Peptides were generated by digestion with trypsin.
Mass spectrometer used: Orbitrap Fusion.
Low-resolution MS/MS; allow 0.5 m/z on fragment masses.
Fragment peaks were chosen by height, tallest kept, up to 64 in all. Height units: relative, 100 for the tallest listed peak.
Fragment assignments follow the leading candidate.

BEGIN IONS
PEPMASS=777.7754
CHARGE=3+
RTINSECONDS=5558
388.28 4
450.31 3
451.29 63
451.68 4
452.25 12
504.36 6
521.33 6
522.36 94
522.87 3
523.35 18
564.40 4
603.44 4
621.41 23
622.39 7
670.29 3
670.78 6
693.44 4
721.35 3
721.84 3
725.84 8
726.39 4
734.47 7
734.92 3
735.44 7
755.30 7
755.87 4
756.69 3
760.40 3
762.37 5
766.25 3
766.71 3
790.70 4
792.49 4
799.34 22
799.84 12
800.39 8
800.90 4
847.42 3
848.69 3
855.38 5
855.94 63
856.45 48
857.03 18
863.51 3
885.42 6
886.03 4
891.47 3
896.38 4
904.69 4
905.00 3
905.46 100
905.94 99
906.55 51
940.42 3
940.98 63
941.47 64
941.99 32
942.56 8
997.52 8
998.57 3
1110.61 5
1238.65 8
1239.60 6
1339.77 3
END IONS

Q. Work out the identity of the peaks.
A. y1 +K[TMTpro] at 451.29, y2 +A at 522.36, y3 +V at 621.41, y4 +L at 734.47, y5 +E at 863.51, b4 at 735.44, b6 +YV at 997.52, b7 +L at 1110.61, b8 +Q at 1238.65, b9 +T at 1339.77, b10++ +E at 734.92, b11++ +E at 799.84, b13++ +LV at 905.46, b14++ +A at 941.47, y2-H2O at 504.36, y12++ or b12++ at 855.94, y3 13C at 622.39, b6 13C at 998.57, b8 13C at 1239.60

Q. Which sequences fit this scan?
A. [TMTpro]-SQTNYVLQTEELVAK[TMTpro]
Conf.: secure

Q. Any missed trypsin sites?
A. Count: 0.

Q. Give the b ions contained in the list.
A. b4, b6, b7, b8, b9, b10, b11, b13 and b14.

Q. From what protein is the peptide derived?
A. Semenogelin II (A0A5F8AN13), residues 184 to 198; the same sequence is also encoded elsewhere (other genes: 2).

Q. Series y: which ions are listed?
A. y1, y2, y3, y4 and y5.